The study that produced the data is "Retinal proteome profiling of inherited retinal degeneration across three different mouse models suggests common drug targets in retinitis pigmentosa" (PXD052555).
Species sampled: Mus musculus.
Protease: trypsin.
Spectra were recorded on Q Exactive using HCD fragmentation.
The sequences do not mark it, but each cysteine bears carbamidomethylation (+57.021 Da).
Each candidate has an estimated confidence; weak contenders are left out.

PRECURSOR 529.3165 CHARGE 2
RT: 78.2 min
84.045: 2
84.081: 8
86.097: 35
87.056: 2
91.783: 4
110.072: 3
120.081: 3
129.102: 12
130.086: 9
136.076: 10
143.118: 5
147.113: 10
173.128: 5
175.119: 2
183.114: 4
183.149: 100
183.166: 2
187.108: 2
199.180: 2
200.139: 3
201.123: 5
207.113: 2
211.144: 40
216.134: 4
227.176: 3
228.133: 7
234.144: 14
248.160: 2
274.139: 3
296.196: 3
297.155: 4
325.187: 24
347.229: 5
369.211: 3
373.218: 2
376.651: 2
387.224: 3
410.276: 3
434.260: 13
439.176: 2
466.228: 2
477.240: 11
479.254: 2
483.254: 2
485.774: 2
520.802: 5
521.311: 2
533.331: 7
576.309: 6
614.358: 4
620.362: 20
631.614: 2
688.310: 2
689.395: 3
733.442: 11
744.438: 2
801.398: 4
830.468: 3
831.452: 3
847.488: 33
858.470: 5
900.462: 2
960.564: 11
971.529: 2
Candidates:
1) PLNLSVSLSK (prob. 99%)
Formula: C47H84N12O15 | Error: +0.5 ppm | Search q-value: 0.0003 | From protein: S-arrestin (Sag, P20443) | Location: 203-212 | Organism: Mus musculus
Ion assignments:
immonium K-NH3 84.081
immonium L/I 86.097
immonium N 87.056
y1-H2O 129.102
y1-NH3 130.086
y1 147.113
internal LS-CO 173.128
internal LS-H2O 183.114
a2 183.149
internal SV 187.108
internal LN-CO 200.139
internal LS 201.123
b2 211.144
y2-H2O 216.134
internal LN 228.133
y2 234.144
internal SVS 274.139
b3 325.187
y3 347.229
internal LSVS 387.224
y4 434.260
p-NH3^2 520.802
y5 533.331
y6 620.362
y7 733.442
y8-NH3 830.468
y8 847.488
y9 960.564